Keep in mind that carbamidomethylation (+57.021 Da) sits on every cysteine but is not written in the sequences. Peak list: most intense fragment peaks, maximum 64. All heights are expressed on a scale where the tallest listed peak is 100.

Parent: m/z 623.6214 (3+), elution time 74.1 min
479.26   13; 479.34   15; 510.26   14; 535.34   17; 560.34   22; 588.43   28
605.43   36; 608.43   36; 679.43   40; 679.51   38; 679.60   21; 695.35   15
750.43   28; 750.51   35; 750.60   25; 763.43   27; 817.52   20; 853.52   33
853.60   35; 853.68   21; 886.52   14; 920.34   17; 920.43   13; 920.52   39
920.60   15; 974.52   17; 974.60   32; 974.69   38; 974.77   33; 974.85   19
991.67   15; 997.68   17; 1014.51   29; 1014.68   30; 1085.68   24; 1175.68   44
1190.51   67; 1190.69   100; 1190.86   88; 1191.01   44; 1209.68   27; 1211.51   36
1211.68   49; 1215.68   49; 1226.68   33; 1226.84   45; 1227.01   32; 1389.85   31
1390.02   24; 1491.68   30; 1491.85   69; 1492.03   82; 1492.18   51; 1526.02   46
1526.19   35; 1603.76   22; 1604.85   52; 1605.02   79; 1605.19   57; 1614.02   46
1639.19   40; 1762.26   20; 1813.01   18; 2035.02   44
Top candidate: MAELEQAM[+15.9949]AQAAEFANK
Match confidence: fair
Lower-ranked matches: M[+15.9949]AELEQAMAQAAEFANK (speculative)
The fragments leave the site open.
From protein: Chaperone protein DnaK (dnaK, Q6MT06)
Protein positions: 560-576
Neutral mass: 1867.842 Da
Fragment ions under the best match: 479.34 -> y4, 560.34 -> b10(2+), 608.43 -> y5, 679.43 -> y6, 750.51 -> y7, 920.52 -> b8, 974.52 -> b9-NH3, 991.67 -> b9, 1190.69 -> b11

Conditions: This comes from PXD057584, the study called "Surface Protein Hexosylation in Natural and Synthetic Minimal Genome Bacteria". The study's record names Mycoplasmoides genitalium G37 and Mycoplasma mycoides subsp. capri str. GM12. enzyme=trypsin. Instrument = LTQ Orbitrap Velos Pro. Fragment tolerance: 0.5 m/z.